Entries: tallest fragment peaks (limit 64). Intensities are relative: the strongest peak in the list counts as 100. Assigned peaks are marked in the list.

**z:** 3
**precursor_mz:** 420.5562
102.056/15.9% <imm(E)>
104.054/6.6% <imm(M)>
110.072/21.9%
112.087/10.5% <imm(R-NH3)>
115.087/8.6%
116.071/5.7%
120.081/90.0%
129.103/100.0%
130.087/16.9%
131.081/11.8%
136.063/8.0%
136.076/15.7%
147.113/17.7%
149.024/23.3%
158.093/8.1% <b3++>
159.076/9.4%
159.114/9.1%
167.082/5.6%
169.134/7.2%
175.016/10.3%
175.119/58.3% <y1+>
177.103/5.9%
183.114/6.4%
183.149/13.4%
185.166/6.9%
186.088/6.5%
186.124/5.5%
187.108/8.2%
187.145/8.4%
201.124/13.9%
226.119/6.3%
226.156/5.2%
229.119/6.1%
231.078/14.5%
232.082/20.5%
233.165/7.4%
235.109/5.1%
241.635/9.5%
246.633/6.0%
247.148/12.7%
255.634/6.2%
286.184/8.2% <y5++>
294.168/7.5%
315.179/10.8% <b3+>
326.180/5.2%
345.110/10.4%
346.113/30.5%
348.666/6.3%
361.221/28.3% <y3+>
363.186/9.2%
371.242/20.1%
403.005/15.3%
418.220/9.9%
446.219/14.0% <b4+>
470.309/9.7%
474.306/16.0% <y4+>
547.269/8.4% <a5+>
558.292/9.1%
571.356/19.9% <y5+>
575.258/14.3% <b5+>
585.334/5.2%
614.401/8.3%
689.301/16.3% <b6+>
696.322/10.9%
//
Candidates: {"RGTMENPISVR": "99%"}
Precursor mass error: +1.2 ppm | Share of listed intensity explained: 25% | Species: Neurospora crassa | Measured neutral mass: 1258.647 Da | Residues the ladder does not order: R1-T3, S9-V10

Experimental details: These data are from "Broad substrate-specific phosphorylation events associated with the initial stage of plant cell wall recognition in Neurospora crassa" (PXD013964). The biological source of the sample is Neurospora crassa. Conditions of this sample: strain: FGSC 2489; genotype: wild type; medium: Vogel's salts, pre-grown on 2% sucrose; treatment: D-galacturonic acid + L-rhamnose; dose: 1 mM each; time: 2 minute; extract: IMAC phosphopeptide enrichment. Digestion enzyme: trypsin. Instrument used: Q Exactive.